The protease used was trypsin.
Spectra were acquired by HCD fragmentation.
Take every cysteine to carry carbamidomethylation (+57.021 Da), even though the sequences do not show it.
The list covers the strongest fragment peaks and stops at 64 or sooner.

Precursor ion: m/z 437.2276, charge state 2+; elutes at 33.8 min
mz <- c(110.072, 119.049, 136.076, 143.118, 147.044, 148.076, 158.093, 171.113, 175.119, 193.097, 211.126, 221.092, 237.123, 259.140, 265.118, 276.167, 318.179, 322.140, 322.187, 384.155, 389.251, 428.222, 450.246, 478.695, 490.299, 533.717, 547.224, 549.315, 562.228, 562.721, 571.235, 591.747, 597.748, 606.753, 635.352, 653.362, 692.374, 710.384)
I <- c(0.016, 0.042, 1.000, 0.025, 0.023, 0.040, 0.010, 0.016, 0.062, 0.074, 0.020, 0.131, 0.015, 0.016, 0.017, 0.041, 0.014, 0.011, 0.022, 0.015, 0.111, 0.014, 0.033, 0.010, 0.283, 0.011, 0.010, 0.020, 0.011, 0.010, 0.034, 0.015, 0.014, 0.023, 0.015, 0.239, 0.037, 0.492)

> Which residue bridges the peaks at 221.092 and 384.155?
For a gap of 163.063, the match is tyrosine (Y), with residue mass 163.063.

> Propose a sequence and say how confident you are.
YGYTITR (prob. 99%)

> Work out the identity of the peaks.
136.076 [imm(Y)] | 158.093 [y1-NH3] | 175.119 [y1] | 193.097 [a2] | 221.092 [b2] | 237.123 [int YT-CO] | 259.140 [y2-NH3] | 265.118 [int YT] | 276.167 [y2] | 318.179 [y5-H2O(2+)] | 322.140 [int GYT] | 384.155 [b3] | 389.251 [y3] | 428.222 [precursor-H2O(2+)] | 490.299 [y4] | 635.352 [y5-H2O] | 653.362 [y5] | 692.374 [y6-H2O] | 710.384 [y6]

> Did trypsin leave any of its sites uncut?
Zero.

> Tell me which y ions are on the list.
y1, y2, y3, y4, y5 and y6.